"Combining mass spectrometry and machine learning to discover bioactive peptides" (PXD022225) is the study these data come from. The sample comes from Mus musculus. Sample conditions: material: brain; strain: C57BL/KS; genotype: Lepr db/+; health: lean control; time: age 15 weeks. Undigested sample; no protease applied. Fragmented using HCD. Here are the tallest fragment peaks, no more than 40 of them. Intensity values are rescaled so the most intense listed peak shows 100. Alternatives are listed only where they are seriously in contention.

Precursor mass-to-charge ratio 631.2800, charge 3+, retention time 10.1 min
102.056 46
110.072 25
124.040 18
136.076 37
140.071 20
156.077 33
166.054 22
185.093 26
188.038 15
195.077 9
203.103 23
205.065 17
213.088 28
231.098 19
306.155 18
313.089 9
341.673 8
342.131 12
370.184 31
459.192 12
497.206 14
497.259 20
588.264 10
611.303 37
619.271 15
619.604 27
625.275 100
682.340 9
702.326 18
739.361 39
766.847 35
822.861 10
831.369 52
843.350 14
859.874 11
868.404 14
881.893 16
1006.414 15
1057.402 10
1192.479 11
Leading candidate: ETEEERSYEGANGRQH (secure)
Chemical formula: C75H114N26O32
Calculated monoisotopic mass: 1890.8092 Da
Explained intensity: 77%
Cleavages seen: 10 of 15
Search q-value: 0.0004
Protein: Secretogranin-1 (Chgb, P16014)
Position in protein: 402-417
Organism: Mus musculus
Stretches of unproven order: E5-Y8, G13-Q15
Annotated peaks:
102.056 46 a1
110.072 25 imm. H
124.040 18 unknown
136.076 37 imm. Y
140.071 20 unknown
156.077 33 y1
166.054 22 unknown
185.093 26 unknown
188.038 15 unknown
195.077 9 unknown
203.103 23 a2
205.065 17 unknown
213.088 28 b2-H2O
231.098 19 b2
306.155 18 y5++
313.089 9 unknown
341.673 8 y6++
342.131 12 b3-H2O
370.184 31 y7++
459.192 12 unknown
497.206 14 unknown
497.259 20 y4
588.264 10 y15+++
611.303 37 y5
619.271 15 unknown
619.604 27 unknown
625.275 100 prec-H2O+++
682.340 9 y6
702.326 18 y12++
739.361 39 y7
766.847 35 y13++
822.861 10 y14-NH3++
831.369 52 y14++
843.350 14 b7-H2O
859.874 11 b15-H2O++
868.404 14 y8
881.893 16 y15++
1006.414 15 b8-H2O
1057.402 10 unknown
1192.479 11 b10-H2O